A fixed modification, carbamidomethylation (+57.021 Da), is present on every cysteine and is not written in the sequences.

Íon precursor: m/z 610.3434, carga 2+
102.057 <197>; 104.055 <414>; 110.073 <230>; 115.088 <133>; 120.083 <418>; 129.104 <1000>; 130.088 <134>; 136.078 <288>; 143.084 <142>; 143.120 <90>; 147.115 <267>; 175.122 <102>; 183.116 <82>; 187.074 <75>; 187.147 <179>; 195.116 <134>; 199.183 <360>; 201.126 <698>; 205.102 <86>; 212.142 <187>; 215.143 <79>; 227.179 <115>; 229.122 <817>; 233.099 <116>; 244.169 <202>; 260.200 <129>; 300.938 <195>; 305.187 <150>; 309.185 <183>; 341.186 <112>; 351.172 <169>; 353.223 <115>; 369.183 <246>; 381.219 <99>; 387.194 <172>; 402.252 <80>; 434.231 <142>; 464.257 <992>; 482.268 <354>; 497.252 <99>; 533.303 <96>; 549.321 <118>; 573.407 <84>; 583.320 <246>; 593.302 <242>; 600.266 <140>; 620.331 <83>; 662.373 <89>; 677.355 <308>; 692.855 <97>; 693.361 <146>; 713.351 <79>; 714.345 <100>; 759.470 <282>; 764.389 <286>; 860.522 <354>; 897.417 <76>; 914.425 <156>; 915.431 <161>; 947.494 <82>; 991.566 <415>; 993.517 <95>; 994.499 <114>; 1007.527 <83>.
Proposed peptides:
1) VEMTGESLIIK (0.99)
Elemental formula: C53H94N12O18S | Theoretical neutral mass: 1218.6530 Da | Bonds covered: 6 of 10 | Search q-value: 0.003 | Order not fixed by the main ion series: V1-E2, G5-E6, S7-I9
Peak labels: 147.12 [y1], 260.20 [y2], 573.41 [y5], 759.47 [y7], 860.52 [y8], 991.57 [y9], 229.12 [b2], 129.10 [y1-H2O], 130.09 [y1-NH3], 201.13 [a2], 387.19 [internal GESL], 102.06 [imm(E)], 104.06 [imm(M)]

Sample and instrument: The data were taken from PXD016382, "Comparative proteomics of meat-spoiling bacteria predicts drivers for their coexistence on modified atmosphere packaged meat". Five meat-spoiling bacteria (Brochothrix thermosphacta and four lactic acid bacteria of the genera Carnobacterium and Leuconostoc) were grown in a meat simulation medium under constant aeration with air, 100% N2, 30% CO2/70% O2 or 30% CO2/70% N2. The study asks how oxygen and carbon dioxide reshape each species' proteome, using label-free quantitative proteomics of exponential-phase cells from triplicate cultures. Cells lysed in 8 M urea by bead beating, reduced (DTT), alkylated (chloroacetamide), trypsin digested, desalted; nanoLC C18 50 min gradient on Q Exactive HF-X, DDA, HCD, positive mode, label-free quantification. Conditions of this sample: material: bacterial cells; medium: meat simulation medium; time: exponential growth phase. Enzyme: trypsin. Tandem mass spectra were obtained on Q Exactive HF-X by means of HCD fragmentation.